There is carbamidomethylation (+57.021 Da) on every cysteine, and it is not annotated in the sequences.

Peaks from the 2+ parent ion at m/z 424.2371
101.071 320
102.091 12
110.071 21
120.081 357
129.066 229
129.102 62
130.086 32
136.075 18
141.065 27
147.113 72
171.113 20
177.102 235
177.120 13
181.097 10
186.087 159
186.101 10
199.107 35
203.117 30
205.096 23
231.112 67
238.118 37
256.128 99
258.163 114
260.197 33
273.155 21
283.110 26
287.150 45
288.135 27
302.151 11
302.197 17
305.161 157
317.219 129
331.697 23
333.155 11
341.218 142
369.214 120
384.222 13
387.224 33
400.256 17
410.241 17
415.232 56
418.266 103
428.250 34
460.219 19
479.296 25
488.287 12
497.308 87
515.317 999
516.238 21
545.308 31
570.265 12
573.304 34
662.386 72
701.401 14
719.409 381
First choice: GAGFPTGLK
Confidence in the match: secure
Not ruled out: none
Modifications: none | Elemental formula: C39H62N10O11 | Precursor mass error: -0.4 ppm | Intensity explained: 85% | Bonds covered: 7 of 8 | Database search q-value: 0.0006 | Species: Mus musculus | Cleavage: one end was not made by the enzyme | Order taken from the database: G1-A2
Peak identities:
y1 +K	147.113
y2 +L	260.197
y3 +G	317.219
y4 +T	418.266
y5 +P	515.317
y5++	258.163
y6 +F	662.386
y6++	331.697
y7 +G	719.409
b2 +GA	129.066
b3 +G	186.087
b4 +F	333.155
y1-H2O	129.102
y1-NH3	130.086
y4-H2O	400.256
y5-H2O	497.308
y7-H2O	701.401
b7-H2O	570.265
a2	101.071
a4	305.161
precursor-H2O++	415.232
GL internal	171.113
GF-CO internal	177.102
PT-H2O internal	181.097
PT internal	199.107
GF internal	205.096
PTG-H2O internal	238.118
PTG internal	256.128
GFP internal	302.151
PTGL internal	369.214
imm. F	120.081

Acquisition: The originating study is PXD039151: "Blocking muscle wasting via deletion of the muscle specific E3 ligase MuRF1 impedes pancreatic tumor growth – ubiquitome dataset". Organism of origin: Mus musculus. Conditions of this sample: material: tibialis anterior muscle (pooled); extract: diGly (K-ε-GG) ubiquitin remnant peptide enrichment. The peptides result from digestion with trypsin. Fragmentation was carried out by HCD, with Orbitrap Fusion Lumos as the instrument.